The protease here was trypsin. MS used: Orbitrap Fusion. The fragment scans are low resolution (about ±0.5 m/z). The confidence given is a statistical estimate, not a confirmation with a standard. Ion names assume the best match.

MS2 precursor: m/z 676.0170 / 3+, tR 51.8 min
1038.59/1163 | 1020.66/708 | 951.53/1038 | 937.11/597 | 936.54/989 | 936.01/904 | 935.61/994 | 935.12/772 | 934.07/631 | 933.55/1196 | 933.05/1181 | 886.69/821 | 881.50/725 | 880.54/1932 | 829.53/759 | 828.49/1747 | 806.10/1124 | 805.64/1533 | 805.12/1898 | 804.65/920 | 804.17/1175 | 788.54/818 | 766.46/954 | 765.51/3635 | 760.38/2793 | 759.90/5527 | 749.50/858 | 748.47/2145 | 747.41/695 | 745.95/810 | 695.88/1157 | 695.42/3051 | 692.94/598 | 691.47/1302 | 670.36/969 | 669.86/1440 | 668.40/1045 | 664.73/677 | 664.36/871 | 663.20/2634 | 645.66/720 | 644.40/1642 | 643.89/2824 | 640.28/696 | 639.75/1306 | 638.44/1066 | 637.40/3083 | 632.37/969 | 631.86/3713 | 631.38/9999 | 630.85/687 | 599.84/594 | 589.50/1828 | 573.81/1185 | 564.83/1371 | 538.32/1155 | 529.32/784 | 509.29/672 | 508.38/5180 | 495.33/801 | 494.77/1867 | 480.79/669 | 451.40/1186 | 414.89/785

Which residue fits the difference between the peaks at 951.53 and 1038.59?
Between the peaks lies a gap of 87.06, matching serine (S), for which the residue mass is 87.03.

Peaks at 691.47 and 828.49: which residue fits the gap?
Observed difference: 137.02. Matching residue: histidine (H). Residue mass: 137.06.

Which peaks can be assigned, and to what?
451.40 = y1, 508.38 = y2, 637.40 = y3, 765.51 = y4, 880.54 = y5, 951.53 = y6, 1038.59 = y7, 599.84 = y8++, 668.40 = y9++, 805.12 = y11++, 691.47 = b3, 828.49 = b4, 414.89 = b4++, 494.77 = b5++, 538.32 = b6++, 573.81 = b7++, 631.38 = b8++, 695.42 = b9++, 759.90 = b10++, 788.54 = b11++, 747.41 = y4-H2O, 748.47 = y4-NH3, 1020.66 = y7-H2O, 529.32 = b6-H2O++, 564.83 = b7-H2O++, 670.36 = prec-H2O+++, 509.29 = y2 isotope, 638.44 = y3 isotope, 749.50 = y4-NH3 isotope, 766.46 = y4 isotope, 829.53 = b4 isotope, 881.50 = y5 isotope

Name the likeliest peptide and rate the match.
(tmtpro)-LC(cam)LHC(cam)SADQEGK(tmtpro) (confidence 0.99)

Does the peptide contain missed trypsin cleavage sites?
Missed cleavages: none.

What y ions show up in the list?
y1, y2, y3, y4, y5, y6, y7, y8, y9 and y11.

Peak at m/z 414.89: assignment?
The ion at m/z 414.89 is b4++, corresponding to the first 4 residues (LCLH), charge 2+.